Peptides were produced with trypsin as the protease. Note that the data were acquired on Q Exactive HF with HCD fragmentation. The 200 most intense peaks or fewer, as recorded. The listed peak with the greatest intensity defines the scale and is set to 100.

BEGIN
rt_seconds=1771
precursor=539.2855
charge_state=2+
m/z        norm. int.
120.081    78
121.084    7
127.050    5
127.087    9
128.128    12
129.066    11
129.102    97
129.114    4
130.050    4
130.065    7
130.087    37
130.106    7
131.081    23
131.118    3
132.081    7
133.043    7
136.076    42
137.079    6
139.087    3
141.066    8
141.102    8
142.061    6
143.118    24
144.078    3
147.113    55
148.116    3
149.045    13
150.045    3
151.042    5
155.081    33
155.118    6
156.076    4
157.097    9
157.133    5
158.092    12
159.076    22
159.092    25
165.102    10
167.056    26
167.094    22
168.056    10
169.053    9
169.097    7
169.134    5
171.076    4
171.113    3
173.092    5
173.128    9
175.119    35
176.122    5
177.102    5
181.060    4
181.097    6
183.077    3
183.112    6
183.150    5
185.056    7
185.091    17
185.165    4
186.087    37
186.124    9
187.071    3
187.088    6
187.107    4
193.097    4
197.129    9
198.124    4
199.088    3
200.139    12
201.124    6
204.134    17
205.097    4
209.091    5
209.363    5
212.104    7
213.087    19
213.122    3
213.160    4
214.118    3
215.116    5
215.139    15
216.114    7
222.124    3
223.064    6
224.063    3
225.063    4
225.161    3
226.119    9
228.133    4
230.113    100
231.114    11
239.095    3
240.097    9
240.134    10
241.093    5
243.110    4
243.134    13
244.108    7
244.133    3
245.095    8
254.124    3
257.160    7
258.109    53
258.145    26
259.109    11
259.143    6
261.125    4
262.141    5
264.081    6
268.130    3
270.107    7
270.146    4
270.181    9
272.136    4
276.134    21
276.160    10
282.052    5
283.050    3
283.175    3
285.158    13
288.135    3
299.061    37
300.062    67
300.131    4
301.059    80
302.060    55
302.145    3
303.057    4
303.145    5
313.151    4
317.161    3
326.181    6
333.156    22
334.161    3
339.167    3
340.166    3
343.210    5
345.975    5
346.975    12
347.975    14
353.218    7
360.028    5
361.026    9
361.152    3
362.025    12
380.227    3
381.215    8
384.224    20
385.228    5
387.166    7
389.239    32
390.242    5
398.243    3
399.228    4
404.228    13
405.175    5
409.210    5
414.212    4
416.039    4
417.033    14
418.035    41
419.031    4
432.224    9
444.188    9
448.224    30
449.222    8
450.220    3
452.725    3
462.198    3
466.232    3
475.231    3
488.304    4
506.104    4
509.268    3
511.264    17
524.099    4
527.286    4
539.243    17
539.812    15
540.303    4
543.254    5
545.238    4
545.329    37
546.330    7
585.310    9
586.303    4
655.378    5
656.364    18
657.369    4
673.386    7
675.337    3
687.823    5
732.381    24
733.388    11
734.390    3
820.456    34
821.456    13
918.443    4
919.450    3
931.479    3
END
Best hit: [Carbamidomethyl]-AEFQGVLEK
Conf.: 55%
Not ruled out: AE[Carbamidomethyl]FQGVLEK [30%]; something unlisted [15%]
Same sequence; the site is what is uncertain.
Precursor neutral mass: 1076.556 Da
Fragment matches, assuming the first: 120.08 (imm F); 121.08 (imm F 13C); 129.07 (b1); 129.10 (y1-H2O); 130.09 (y1-NH3); 147.11 (y1); 148.12 (y1 13C); 230.11 (a2); 231.11 (a2 13C); 240.10 (b2-H2O); 258.11 (b2); 258.15 (y2-H2O); 259.11 (b2 13C); 270.18 (int(GVL)); 285.16 (int(QGV)); 333.16 (int(FQG)); 334.16 (int(FQG) 13C); 387.17 (b3-H2O); 389.24 (y3); 390.24 (y3 13C); 398.24 (int(QGVL)); 405.18 (b3); 432.22 (int(FQGV)); 462.20 (int(EFQG)); 488.30 (y4); 545.33 (y5); 546.33 (y5 13C); 655.38 (y6-H2O); 656.36 (y6-NH3); 657.37 (y6-NH3 13C); 673.39 (y6); 820.46 (y7); 821.46 (y7 13C)